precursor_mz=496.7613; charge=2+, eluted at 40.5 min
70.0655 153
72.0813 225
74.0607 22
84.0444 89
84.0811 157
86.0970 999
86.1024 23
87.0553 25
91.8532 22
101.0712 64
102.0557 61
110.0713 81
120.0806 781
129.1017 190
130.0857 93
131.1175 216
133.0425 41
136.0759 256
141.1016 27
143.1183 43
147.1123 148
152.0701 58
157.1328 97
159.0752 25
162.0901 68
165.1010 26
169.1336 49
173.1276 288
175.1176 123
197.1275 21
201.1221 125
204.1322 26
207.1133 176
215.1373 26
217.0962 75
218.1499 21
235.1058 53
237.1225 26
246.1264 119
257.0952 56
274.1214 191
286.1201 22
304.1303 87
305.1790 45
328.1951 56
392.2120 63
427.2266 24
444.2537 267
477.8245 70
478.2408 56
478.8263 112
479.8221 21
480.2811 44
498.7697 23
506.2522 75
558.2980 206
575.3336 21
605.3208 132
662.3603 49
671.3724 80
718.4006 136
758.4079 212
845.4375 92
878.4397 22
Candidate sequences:
1. FSSINPATR (confidence 0.99)
PTMs: none
Theoretical neutral mass: 991.5087 Da
Cleavages seen: 6 of 8
Observed mass: 991.508 Da
Order taken from the database: P6-T8
Ion assignments:
- 70.0655: immonium P
- 74.0607: immonium T
- 86.0970: immonium L/I
- 87.0553: immonium N
- 120.0806: immonium F
- 173.1276: internal SI-CO
- 175.1176: y1
- 201.1221: internal SI
- 207.1133: a2
- 217.0962: b2-H2O
- 235.1058: b2
- 304.1303: b3-H2O
- 427.2266: y4-NH3
- 444.2537: y4
- 558.2980: y5
- 671.3724: y6
- 758.4079: y7
- 845.4375: y8

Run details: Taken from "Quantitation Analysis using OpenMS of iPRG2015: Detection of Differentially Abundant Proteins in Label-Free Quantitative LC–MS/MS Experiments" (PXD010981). Species sampled: Saccharomyces cerevisiae. The sample: strain: S288c (ATCC 204508); material: tryptic digest of whole cells with spiked-in protein digests; spike-in mixture: sample 1. Protein digestion was performed with trypsin. Setup: Q Exactive, HCD.